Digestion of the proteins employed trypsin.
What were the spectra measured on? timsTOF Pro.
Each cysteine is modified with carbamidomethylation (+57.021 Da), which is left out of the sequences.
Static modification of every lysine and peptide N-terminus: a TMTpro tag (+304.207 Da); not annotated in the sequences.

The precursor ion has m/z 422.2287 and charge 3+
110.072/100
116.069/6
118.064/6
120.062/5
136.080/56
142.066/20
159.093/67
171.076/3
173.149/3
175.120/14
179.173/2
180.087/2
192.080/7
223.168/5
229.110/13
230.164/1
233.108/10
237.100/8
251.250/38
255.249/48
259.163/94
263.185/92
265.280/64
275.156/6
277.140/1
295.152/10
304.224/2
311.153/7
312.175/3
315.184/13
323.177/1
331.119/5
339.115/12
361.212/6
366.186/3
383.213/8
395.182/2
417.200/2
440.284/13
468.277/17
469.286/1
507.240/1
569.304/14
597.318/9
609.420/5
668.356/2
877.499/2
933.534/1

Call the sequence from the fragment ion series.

Given a precursor m/z of 422.2287 and a charge of 3+, the neutral mass equals 1263.664 Da.

y-ion series, C-terminus onward, starting at 19.018 (water plus a proton):
y1 175.120: +156.102 = R
y2 312.175: +137.055 = H
y3 383.213: +71.038 = A
y4 569.304: +186.091 = W
y5 668.356: +99.052 = V
The gap from the last y ion to the whole peptide (MH+) is 596.32, which corresponds to a gap that could be E + Y, after taking off the terminal +304.21

With a proton (1.007) as the starting point, the b ladder from the N-terminus reads:
b1 468.277: +467.270 = Y with the terminal +304.21
b2 597.318: +129.041 = E

Matched to YEVWAHR, 1263.668 Da calc.

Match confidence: very strong
Ion assignments: 175.12: y1, 312.18: y2, 383.21: y3, 569.30: y4, 668.36: y5, 468.28: b1, 597.32: b2, 295.15: y2-17, 366.19: y3-17, 440.28: a1, 395.18: internal WAH, 110.07: H immonium, 159.09: W immonium